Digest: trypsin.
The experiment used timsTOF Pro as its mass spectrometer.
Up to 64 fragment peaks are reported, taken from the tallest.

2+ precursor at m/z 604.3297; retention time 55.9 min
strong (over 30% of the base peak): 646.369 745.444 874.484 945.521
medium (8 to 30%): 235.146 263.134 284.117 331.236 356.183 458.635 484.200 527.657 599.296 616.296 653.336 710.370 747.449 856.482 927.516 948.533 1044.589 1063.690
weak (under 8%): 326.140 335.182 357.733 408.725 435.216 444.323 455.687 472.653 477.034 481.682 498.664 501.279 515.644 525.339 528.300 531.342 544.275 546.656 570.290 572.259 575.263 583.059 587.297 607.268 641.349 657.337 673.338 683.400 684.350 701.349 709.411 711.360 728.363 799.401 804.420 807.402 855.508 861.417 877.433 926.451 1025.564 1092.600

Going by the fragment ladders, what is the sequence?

At charge 2+, a precursor m/z of 604.3297 gives a neutral mass of 1206.645 Da.

y ladder (C-terminus first), start = water + proton (19.018):
y(n) 331.236: +312.218 = perhaps R + R
y(n) 444.323: +113.087 = L/I
y(n) 531.342: +87.019 = S
y(n) 646.369: +115.027 = D
y(n) 745.444: +99.075 = V
y(n) 874.484: +129.040 = E
y(n) 945.521: +71.037 = A
y(n) 1044.589: +99.068 = V
Intact peptide (MH+) less the final y ion: 163.06 = Y

b ions read from the N-terminal end; the starting point is a proton (1.007):
b2 263.134: +262.127 = a gap that may be V + Y (this step gives no order)
b(n) 877.433: +614.299 = an unassigned stretch
The gap from the last b ion to the whole peptide (MH+, less water) is 312.21, which corresponds to perhaps R + R

Reading, N- to C-terminus: YVAEVDSL[gap 312.218] (unresolved stretches are given as masses). Any L could be I.

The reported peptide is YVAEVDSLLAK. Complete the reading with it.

LAK accounts for the 312.218 gap (calc. 312.216).
Whole peptide: calculated 1206.650 Da, measured 1206.645.

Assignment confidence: 0.99
Assigned peaks:
945.521: y9
874.484: y8
745.444: y7
646.369: y6
856.482: y8-H2O
235.146: a2
927.516: y9-H2O
1044.589: y10
263.134: b2
331.236: y3
444.323: y4
544.275: b5-H2O
877.433: b8
531.342: y5